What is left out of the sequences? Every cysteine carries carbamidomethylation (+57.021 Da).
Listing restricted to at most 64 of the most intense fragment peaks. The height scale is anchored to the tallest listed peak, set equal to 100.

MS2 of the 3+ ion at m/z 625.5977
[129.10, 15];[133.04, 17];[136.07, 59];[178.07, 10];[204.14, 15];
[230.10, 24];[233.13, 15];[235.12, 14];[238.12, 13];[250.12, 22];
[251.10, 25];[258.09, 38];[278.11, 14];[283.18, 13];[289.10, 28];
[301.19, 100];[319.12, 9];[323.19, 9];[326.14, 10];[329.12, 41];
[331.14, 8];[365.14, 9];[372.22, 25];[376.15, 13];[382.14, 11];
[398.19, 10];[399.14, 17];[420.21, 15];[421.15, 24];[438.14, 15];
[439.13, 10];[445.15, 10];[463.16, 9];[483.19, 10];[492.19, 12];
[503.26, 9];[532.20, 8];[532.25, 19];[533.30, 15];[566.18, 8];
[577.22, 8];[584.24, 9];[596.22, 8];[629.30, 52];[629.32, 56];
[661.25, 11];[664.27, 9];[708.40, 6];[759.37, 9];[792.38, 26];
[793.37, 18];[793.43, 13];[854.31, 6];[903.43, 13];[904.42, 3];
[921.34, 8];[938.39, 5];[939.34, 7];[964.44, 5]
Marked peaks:
129.10,y1-H2O
204.14,y2
250.12,a2
278.11,b2
283.18,y3-H2O
301.19,y3
329.12,PCA internal
372.22,y4
421.15,YPC internal
438.14,b3
492.19,YPCA internal
532.25,y5
629.32,y6
792.38,y7
854.31,b7
Candidates: {"NYCQSSNTQYPCAPGK": "99%"}
PTMs: only the fixed ones
Formula: C77H115N23O28S2
Calculated mass: 1873.7723 Da
Error: -0.6 ppm
Intensity explained: 40%
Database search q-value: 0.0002
Protein match: Endochitinase At2g43590 (At2g43590, O24658)
Observed mass: 1873.771 Da

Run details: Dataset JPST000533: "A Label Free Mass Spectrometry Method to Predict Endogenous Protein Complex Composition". The biological source of the sample is Arabidopsis thaliana. Protein cleavage by trypsin.